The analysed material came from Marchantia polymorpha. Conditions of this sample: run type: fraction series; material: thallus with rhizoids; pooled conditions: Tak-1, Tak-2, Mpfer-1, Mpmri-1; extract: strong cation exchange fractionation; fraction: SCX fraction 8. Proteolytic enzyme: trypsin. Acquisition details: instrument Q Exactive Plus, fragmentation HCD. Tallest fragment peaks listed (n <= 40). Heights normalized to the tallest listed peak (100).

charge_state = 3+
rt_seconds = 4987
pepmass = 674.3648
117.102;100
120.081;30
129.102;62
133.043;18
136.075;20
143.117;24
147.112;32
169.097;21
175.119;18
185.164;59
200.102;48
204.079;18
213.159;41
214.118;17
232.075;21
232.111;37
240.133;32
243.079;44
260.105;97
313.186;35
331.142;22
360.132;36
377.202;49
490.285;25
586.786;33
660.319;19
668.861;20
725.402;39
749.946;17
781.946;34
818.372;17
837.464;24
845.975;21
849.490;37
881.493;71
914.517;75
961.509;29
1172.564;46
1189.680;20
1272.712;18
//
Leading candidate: VC[Carbamidomethyl]AQIIM[Oxidation]FKPDLVITEK 0.99
Molecular formula: C91H153N21O26S2 | Mass error: -0.6 ppm | Matched intensity: 74% | Bond coverage: 12 of 16 | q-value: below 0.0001 | Order not shown by the fragments: F8-K9, P10-D11, L12-V13, T15-E16
Assignments:
- 120.081: Imm-F
- 129.102: y1-H2O
- 133.043: Imm-C(cam)
- 147.112: y1
- 185.164: internal LV-CO
- 200.102: internal AQ
- 204.079: internal C[Carbamidomethyl]A-CO
- 213.159: internal LV
- 232.075: internal C[Carbamidomethyl]A
- 232.111: a2
- 260.105: b2
- 313.186: internal AQI
- 331.142: b3
- 360.132: internal C[Carbamidomethyl]AQ
- 377.202: y3
- 490.285: y4
- 660.319: b11++
- 668.861: y11++
- 725.402: y12++
- 749.946: y13-CH4SO++
- 781.946: y13++
- 837.464: y14-NH3++
- 845.975: y14++
- 849.490: y15-CH4SO++
- 881.493: y15++
- 914.517: y8
- 961.509: y16++
- 1189.680: y10
- 1272.712: y11-CH4SO